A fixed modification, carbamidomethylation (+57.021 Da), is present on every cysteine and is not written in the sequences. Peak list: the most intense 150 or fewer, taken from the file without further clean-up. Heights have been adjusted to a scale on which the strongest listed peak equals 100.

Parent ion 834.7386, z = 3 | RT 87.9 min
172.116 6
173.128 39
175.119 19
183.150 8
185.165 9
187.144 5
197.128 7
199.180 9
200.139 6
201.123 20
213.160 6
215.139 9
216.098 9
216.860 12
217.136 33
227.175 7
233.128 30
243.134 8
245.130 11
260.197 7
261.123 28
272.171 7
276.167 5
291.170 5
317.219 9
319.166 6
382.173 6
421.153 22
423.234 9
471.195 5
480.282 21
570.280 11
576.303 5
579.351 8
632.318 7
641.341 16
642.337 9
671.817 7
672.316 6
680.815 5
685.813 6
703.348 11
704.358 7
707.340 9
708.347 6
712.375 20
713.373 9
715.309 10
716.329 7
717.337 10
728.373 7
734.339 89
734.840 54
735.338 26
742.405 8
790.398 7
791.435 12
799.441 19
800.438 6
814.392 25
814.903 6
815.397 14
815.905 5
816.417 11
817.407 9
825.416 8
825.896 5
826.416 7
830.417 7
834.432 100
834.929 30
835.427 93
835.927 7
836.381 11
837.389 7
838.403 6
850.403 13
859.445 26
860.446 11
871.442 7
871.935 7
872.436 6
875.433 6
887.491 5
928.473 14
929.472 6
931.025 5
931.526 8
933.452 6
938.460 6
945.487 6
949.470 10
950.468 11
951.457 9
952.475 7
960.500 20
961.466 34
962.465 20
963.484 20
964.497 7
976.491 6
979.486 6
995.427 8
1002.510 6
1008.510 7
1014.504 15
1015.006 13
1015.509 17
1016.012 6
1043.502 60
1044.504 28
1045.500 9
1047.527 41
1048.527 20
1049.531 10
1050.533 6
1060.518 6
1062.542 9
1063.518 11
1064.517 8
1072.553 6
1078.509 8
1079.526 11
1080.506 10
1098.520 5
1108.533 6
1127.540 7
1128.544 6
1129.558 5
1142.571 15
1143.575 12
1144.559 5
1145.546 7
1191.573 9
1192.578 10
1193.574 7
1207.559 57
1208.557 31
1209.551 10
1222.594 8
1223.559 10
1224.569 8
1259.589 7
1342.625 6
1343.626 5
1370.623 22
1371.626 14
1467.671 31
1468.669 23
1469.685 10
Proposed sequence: MIDFAHVFPSNTVDEGYVYGLK
Probability correct: 0.99
Next best: none
Mods: none
Molecular formula: C116H168N26O34S
Mass error: +0.1 ppm
Bonds covered: 14 of 21
From protein: Inositol polyphosphate multikinase (Ipmk, Q7TT16)
Location: 363-384
Organism: Mus musculus
Observed mass: 2501.194 Da
Annotation: 217.136 [a(2)]; 245.130 [b(2)]; 260.197 [y(2)]; 317.219 [y(3)]; 471.195 [internal DFAH]; 480.282 [y(4)]; 579.351 [y(5)]; 671.817 [b(12)-H2O 2+]; 672.316 [b(12)-H2O 2+ M+1]; 680.815 [b(12) 2+]; 742.405 [y(6)]; 799.441 [y(7)]; 800.438 [y(7) M+1]; 814.392 [b(7)]; 815.397 [b(7) M+1]; 928.473 [y(8)]; 929.472 [y(8) M+1]; 961.466 [b(8)]; 962.465 [b(8) M+1]; 1043.502 [y(9)]; 1044.504 [y(9) M+1]; 1045.500 [y(9) M+2]; 1063.518 [y(19)-NH3 2+]; 1127.540 [b(10)-H2O]; 1128.544 [b(10)-H2O M+1]; 1142.571 [y(10)]; 1143.575 [y(10) M+1]; 1145.546 [b(10)]; 1259.589 [b(11)]; 1342.625 [b(12)-H2O]; 1343.626 [b(12)-H2O M+1]
Apparently also in the isolation window: IVKPNGEKPDEFESGISQALLELEMNSDLK, 4+, precursor 833.43. Ions: 213.160 [b(2)]; 576.303 [y(5)]; 707.340 [y(6)]; 836.381 [y(7)]; 949.470 [y(8)]; 1078.509 [y(9)]

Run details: The sample comes from Mus musculus. Conditions of this sample: strain: C57BL/6; material: jejunum enterocytes. The protein sample was treated with trypsin for digestion. The fragmentation method was HCD.